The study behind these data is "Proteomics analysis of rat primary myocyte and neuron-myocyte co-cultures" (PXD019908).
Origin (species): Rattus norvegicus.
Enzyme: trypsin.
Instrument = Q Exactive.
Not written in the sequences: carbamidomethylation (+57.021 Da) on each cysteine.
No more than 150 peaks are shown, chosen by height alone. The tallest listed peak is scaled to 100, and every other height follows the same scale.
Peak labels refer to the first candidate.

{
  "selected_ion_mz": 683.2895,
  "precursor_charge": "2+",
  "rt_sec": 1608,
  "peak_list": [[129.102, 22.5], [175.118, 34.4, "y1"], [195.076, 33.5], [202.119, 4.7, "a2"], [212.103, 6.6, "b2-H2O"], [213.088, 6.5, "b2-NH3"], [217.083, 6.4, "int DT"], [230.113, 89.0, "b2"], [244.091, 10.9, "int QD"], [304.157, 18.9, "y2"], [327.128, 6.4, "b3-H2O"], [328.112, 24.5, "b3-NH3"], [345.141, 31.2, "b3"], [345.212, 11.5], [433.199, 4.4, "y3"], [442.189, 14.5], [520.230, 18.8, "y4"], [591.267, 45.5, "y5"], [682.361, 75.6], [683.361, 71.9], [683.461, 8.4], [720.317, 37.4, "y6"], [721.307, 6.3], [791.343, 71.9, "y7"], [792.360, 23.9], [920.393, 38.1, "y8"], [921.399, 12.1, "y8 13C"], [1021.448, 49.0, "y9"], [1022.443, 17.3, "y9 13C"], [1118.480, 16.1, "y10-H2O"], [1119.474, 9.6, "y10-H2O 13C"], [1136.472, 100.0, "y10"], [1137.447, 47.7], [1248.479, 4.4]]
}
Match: TQDTEAEASEER, probability 0.99
PTMs: none | Molecular formula: C52H84N16O27 | Precursor error: -3.5 ppm | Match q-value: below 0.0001 | Observed mass: 1364.564 Da | Order taken from the database: T1-Q2